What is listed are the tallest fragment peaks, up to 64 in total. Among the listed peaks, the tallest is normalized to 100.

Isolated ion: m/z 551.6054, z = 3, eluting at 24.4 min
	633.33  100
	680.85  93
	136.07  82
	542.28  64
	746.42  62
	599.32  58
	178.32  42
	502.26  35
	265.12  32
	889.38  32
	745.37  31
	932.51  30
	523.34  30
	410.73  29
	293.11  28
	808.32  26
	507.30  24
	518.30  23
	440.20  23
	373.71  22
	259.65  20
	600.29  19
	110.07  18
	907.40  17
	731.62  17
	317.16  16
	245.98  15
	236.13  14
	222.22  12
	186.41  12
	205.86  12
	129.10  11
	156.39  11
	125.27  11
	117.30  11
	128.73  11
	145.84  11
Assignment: YEYHQSVIDNTRK
Posterior probability: 0.99
PTMs: none; Chemical formula: C72H109N21O24; Calculated monoisotopic mass: 1651.7954 Da; Precursor mass error: -0.6 ppm; Bond coverage: 8 of 12; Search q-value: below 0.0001; Precursor neutral mass: 1651.794 Da; Cleavage: one end was not made by the enzyme
Peak identities:
mz,ion
518.30,y4
259.65,y4 2+
633.33,y5
317.16,y5 2+
746.42,y6
373.71,y6 2+
932.51,y8
599.32,y10 2+
680.85,y11 2+
745.37,y12 2+
293.11,b2
808.32,b6
907.40,b7
129.10,y1-H2O
889.38,b7-H2O
265.12,a2
110.07,immonium H
136.07,immonium Y

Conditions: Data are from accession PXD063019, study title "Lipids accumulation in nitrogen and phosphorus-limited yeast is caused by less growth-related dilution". Species listed for the study: Yarrowia lipolytica and Rhodotorula toruloides. Conditions of this sample: strain: IFO0880; material: cells; method: label-free data-dependent acquisition, Orbitrap Fusion Lumos. Protein cleavage by trypsin. Dissociation method: HCD.